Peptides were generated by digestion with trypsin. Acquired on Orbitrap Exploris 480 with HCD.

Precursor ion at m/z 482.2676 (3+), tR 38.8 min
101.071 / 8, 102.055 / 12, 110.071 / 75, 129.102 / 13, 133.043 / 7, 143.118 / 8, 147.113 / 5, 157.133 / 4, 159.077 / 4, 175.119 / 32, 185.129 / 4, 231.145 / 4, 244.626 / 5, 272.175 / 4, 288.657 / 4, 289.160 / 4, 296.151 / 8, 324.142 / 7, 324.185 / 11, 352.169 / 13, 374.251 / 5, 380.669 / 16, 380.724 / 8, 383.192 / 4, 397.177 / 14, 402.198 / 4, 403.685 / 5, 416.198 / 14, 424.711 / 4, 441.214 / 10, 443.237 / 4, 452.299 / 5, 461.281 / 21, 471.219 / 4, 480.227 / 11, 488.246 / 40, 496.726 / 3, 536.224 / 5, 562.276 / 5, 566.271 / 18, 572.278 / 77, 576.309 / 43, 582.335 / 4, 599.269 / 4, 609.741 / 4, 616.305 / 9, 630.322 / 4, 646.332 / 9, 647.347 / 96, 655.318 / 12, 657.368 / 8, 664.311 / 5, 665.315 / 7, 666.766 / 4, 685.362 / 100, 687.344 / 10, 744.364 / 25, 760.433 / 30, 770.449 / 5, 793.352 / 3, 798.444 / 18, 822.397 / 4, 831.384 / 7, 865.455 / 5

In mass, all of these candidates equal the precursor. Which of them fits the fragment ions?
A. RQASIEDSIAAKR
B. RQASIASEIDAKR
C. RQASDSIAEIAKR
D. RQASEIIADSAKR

Option: D; peptide: RQASEIIADSAKR. Looking at matched b and y ions, we get 6 for A, 3 for B, 3 for C and 12 for D.

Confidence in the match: firm, 99%
Peak labels: 101.071 is immonium Q | 102.055 is immonium E | 157.133 is int(IA-28) | 159.077 is int(AS) | 175.119 is y1 | 185.129 is int(IA) | 231.145 is y4^2+ | 288.657 is y5^2+ | 374.251 is y3 | 402.198 is int(DSAK) | 443.237 is b4 | 461.281 is y4 | 572.278 is b5 | 576.309 is y5 | 630.322 is y6-17 | 647.347 is y6 | 657.368 is a6 | 685.362 is b6 | 760.433 is y7 | 770.449 is a7 | 798.444 is b7
Probably mixed in: HWIEHGAQPTDR (3+, m/z 482.90): 324.142 is b2 | 488.246 is y4 | 566.271 is b4 | 616.305 is y5 | 687.344 is y6 | 744.364 is y7 | 831.384 is b7